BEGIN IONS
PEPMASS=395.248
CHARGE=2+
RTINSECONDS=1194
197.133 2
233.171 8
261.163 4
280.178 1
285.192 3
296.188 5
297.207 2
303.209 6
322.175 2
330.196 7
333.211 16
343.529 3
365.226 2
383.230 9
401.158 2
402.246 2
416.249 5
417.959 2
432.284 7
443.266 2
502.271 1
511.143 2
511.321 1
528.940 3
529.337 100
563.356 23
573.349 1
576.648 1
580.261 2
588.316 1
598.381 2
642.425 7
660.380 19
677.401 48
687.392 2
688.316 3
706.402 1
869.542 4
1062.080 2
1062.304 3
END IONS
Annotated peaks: 261.163 (b2), 333.211 (y3), 383.230 (int. PVVS), 432.284 (y4), 511.321 (y5-H2O), 529.337 (y5), 642.425 (y6)
Potential peptides:
* FLPVVSK [highly likely, 95%]
Modified residues: none
Formula: C39H64N8O9
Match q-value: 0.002
Protein: Necrosis inducing protein NPP1 type (AM587_10006064, W2HPT2)
Position in protein: 438-444
Measured neutral mass: 788.481 Da
Order not shown by the fragments: V5-K7

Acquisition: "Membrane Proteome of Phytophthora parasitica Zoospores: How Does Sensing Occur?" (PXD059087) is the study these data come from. Organism of origin: Phytophthora nicotianae. The study asks which membrane proteins of Phytophthora parasitica zoospores could mediate environmental sensing, and whether they are polarized between flagella and cell body. Flagella and cell bodies were separated by vortexing, enriched for membrane proteins, gel-fractionated into bands and analysed by label-free LC-MS/MS in four biological replicates per fraction. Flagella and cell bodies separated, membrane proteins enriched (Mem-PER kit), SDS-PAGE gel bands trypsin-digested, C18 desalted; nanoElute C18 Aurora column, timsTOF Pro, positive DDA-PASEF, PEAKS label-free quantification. The sample: material: zoospore flagella membrane fraction; time: zoospore stage; medium: V8 liquid medium, then 2% water agar for 7 days, zoospores released in water; extract: membrane-enriched (Mem-PER), SDS-PAGE gel band in-gel tryptic digest. Proteins were subjected to digestion with trypsin. Mass spectrometer used: timsTOF Pro.